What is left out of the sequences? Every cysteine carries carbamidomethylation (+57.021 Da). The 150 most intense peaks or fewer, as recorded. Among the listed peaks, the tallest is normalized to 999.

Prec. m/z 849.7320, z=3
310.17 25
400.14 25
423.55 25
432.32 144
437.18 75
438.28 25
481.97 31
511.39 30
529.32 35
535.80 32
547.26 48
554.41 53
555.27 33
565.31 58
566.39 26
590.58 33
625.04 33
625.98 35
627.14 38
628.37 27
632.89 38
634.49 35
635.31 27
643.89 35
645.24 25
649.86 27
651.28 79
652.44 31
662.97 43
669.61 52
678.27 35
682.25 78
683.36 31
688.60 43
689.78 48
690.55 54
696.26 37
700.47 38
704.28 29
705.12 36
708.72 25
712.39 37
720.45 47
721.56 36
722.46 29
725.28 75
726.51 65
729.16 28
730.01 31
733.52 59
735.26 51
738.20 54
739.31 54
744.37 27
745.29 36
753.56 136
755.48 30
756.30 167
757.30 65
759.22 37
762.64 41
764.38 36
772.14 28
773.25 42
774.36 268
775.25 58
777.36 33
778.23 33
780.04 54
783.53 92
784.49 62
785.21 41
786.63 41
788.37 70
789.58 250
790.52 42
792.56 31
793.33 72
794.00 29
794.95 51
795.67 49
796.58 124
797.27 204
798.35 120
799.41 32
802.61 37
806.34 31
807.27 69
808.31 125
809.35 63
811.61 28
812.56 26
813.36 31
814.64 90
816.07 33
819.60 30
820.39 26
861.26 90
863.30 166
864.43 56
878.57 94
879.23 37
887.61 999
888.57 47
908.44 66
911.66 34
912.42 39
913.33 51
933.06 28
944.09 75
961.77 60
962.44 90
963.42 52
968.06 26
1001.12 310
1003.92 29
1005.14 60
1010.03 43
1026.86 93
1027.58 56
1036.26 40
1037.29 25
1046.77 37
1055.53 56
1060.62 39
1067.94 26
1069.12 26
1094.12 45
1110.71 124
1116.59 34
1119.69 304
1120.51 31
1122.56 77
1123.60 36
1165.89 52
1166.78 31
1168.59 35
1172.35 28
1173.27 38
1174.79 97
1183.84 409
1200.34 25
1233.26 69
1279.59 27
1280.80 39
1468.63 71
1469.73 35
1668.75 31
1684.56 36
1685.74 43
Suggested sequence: SEGSSVNLSPPLEQCVPDRGQQY
Assignment confidence: 99%
Formula: C106H167N31O40S; Bond coverage: 11 of 22; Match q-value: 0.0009; Observed mass: 2546.174 Da
Identified fragments: 310.17 y_2 +QY, 651.28 y_5 +RGQ, 863.30 y_7 +PD, 432.32 y_7++, 962.44 y_8 +V, 1122.56 y_9 +C, 887.61 y_15++, 1001.12 y_17++ +NL, 547.26 b_6, 774.36 b_8 +NL, 861.26 b_9 +S, 1168.59 b_12 +PPL, 1026.86 b_19++, 1119.69 b_21++ +GQ, 1183.84 b_22++ +Q, 878.57 y_15-H2O++, 756.30 b_8-H2O, 1110.71 b_21-H2O++, 1174.79 b_22-H2O++, 652.44 y_5 isotope, 775.25 b_8 isotope, 864.43 y_7 isotope, 963.42 y_8 isotope, 1123.60 y_9 isotope

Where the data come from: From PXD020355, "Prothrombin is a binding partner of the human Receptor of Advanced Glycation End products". The origin of the sample is Homo sapiens. The study searched for new binding partners of the receptor for advanced glycation end products (RAGE) in human plasma. It used pull-down assays with the RAGE ectodomain, separated the bound proteins by SDS-PAGE, and identified excised gel bands by LC-MS/MS. Each run is one gel spot or band from a pull-down experiment. Experimental condition: material: plasma; extract: pull-down eluate, SDS-PAGE gel band, trypsin and chymotrypsin in-gel digest; fraction: gel spot 27. The sample was digested using trypsin. Peptides were fragmented with CID and the spectra were recorded on LTQ Orbitrap. Fragments were measured at unit resolution, so match them within 0.5 m/z.